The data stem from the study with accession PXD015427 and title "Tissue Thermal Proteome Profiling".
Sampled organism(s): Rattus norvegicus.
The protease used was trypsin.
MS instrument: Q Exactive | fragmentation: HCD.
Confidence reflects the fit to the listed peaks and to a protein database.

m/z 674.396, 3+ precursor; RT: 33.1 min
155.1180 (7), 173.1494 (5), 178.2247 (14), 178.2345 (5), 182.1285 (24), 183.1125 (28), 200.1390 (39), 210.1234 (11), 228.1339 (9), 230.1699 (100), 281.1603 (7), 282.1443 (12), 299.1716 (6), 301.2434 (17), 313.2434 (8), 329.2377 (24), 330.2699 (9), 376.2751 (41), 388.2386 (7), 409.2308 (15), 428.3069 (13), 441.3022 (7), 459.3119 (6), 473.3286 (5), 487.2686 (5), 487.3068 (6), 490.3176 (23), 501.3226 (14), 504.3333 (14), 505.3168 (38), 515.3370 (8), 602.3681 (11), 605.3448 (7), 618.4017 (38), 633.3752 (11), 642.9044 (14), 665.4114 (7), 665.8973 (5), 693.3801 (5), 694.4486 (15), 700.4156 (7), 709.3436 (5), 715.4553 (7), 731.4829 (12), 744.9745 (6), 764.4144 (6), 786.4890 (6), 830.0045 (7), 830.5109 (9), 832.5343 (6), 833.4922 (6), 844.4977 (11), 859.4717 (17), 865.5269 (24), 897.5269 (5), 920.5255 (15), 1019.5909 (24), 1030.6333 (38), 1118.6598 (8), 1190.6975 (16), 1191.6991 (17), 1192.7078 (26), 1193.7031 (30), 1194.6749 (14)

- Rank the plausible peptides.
  QVASM[+15.9949]TK[+229.1629]PTTIIEK[+229.1629] (confidence 0.99)

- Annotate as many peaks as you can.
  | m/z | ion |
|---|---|
| 200.14 | a2 |
| 210.12 | b2-H2O |
| 228.13 | b2 |
| 230.17 | intact tag |
| 281.16 | b3-H2O |
| 282.14 | b3-NH3 |
| 299.17 | b3 |
| 376.28 | y1 |
| 487.27 | b7-H2O++ |
| 487.31 | y2-H2O |
| 505.32 | y2 |
| 618.40 | y3 |
| 693.38 | b11-H2O++ |
| 694.45 | y8++ |
| 731.48 | y4 |
| 744.97 | y9++ |
| 832.53 | y5 |
| 865.53 | y12-CH4SO++ |
| 897.53 | y12++ |
| 1030.63 | y7 |

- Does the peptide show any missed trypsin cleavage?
  There are none.

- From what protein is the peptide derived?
  Fatty acid-binding protein, heart (Fabp3, P07483), residues 32 to 45.